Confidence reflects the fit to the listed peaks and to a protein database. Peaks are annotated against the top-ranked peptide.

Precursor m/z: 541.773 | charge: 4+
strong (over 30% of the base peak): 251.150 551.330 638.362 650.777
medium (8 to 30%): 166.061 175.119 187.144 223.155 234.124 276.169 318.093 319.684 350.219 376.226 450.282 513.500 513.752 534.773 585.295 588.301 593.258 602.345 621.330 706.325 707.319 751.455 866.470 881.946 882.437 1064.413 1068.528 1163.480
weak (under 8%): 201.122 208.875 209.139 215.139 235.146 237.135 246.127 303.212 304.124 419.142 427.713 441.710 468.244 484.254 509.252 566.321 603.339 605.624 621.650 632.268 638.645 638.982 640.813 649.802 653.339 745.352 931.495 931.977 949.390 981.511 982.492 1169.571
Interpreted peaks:
175.119	y1
303.212	y2
450.282	y3
551.330	y4
276.169	y4++
638.362	y5
319.684	y5++
751.455	y6
376.226	y6++
866.470	y7
981.511	y8
1068.528	y9
534.773	y9++
1169.571	y10
585.295	y10++
605.624	y15+++
638.645	y16+++
513.500	y17++++
251.150	b2
350.219	b3
441.710	b7++
649.802	b11++
707.319	b12++
621.330	y5-NH3
223.155	a2
187.144	internal LT-CO
201.122	internal IS
209.139	internal HV-CO
215.139	internal LT
237.135	internal HV
318.093	internal SDD
419.142	internal TSDD
513.752	y17++++ M+1
638.982	y16+++ M+1
Hits:
* IHVDKEC[+57.0215]LTSDDISTFKR | 0.99
Modifications: carbamidomethylation on C7 | Intensity explained: 65% | Cleavages seen: 14 of 17

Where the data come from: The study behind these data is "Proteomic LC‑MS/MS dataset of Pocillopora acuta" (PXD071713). The sample was sourced from Pocillopora acuta. Sample details: material: whole larvae (pool of 10); time: stage 4 settler. The digest was prepared with trypsin. Data were collected with HCD fragmentation on Q Exactive HF.